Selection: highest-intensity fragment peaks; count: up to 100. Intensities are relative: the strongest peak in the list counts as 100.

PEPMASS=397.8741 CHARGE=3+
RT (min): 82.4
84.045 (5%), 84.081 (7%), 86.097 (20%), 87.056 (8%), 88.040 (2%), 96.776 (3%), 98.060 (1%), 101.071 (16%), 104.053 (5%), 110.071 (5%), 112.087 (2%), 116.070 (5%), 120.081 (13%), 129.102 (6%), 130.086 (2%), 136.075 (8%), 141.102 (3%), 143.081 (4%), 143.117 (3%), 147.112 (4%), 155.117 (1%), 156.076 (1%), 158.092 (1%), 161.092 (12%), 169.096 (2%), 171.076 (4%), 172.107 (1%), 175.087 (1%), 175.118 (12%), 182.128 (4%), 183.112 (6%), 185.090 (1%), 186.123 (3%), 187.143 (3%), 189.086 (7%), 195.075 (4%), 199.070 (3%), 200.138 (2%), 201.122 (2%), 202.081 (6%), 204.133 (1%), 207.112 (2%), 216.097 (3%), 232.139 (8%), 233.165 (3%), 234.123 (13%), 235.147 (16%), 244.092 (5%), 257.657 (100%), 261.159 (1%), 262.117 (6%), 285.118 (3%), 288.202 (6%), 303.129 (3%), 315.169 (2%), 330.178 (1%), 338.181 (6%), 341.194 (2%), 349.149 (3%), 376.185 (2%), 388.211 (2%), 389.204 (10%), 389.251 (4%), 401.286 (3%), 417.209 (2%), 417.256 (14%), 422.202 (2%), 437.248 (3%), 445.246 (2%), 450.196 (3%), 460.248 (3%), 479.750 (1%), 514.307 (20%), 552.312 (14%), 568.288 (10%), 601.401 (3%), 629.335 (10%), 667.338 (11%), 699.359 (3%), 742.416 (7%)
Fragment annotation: 175.118 -> y1 +R; 232.139 -> y2 +G; 417.256 -> y3 +K[Carbamidomethyl]; 514.307 -> y4 +P; 257.657 -> y4^2; 629.335 -> y5 +D; 315.169 -> y5^2; 742.416 -> y6 +I; 445.246 -> y7^2 +F; 189.086 -> b2 +TS; 303.129 -> b3 +N; 450.196 -> b4 +F; 158.092 -> y1-NH3; 171.076 -> b2-H2O; 285.118 -> b3-H2O; 161.092 -> a2; 422.202 -> a4; 202.081 -> SN internal; 233.165 -> FI-CO internal; 234.123 -> NF-CO internal; 261.159 -> FI internal; 262.117 -> NF internal; 349.149 -> SNF internal; 376.185 -> FID internal; 86.097 -> imm L/I; 87.056 -> imm N; 88.040 -> imm D; 112.087 -> imm R-NH3; 120.081 -> imm F
Call: TSNFIDPK[Carbamidomethyl]GR
Chance of being right: 0.90
Precursor error: -3.3 ppm
Intensity explained: 57%
Bond coverage: 8 of 9
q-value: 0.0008

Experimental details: The digestion used trypsin. Fragmentation by HCD; spectra measured on Q Exactive.